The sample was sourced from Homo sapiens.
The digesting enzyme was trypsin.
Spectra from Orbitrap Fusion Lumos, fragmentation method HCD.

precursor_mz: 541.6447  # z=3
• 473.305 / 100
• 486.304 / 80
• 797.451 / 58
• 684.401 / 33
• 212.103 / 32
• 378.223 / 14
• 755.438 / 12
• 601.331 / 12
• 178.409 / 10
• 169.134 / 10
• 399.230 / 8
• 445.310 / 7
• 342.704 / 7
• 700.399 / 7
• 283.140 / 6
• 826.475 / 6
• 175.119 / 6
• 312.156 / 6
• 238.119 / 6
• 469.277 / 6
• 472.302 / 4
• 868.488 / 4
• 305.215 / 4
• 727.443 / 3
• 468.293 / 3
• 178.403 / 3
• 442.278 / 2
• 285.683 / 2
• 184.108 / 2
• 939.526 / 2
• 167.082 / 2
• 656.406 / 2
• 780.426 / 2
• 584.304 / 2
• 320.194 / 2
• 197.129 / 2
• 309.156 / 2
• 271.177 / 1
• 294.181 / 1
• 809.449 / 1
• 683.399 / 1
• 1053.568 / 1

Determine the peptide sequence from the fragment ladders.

The precursor's neutral mass is 1621.912 Da, given m/z 541.6447 and charge 3+.

From the C-terminus, the y series, with water plus one proton (19.018) as its origin:
y1 175.119: +156.101 = R
y ion 486.304: +311.185 = residues not identified by this step
y ion 601.331: +115.027 = D
y ion 700.399: +99.068 = V
y ion 797.451: +97.052 = P
y ion 868.488: +71.037 = A
y ion 939.526: +71.038 = A
y ion 1053.568: +114.042 = N
Going from the last y ion to the whole peptide (MH+): 569.35 = residues not identified by this step

Reading from the N-terminal end, the b series starts at a proton (1.007):
b2 473.305: +472.298 = a gap (could be A + P, after taking off the terminal +304.21, in either order)
b4 684.401: +211.096 = a gap (could be N + P, in either order)
b5 755.438: +71.037 = A
b6 826.475: +71.037 = A

Joining the ladders at b 473.305 and y 1053.568: 97.05 = P

The steps fix {472.298}PNAAPVD{311.185}R, where a mass stands for residues that they leave open.

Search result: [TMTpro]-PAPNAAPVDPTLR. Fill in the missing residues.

[TMTpro]-PA accounts for the 472.298 gap (calc. 472.297).
PTL accounts for the 311.185 gap (calc. 311.185).
Total: 1621.911 Da calculated, 1621.912 Da from the precursor.

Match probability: 99%
Fragment assignments: 473.305 b2, 486.304 y4, 797.451 y7, 684.401 b4, 212.103 PN internal, 755.438 b5, 601.331 y5, 169.134 PV-CO internal, 399.230 y7++, 445.310 a2, 700.399 y6, 283.140 APN internal, 826.475 b6, 175.119 y1, 312.156 PVD internal, 469.277 y4-NH3, 868.488 y8, 305.215 whole tag, 727.443 a5, 468.293 y4-H2O, 184.108 PN-CO internal, 939.526 y9, 656.406 a4, 780.426 y7-NH3, 584.304 y5-NH3, 197.129 PV internal, 271.177 y2-NH3, 809.449 b6-NH3, 1053.568 y10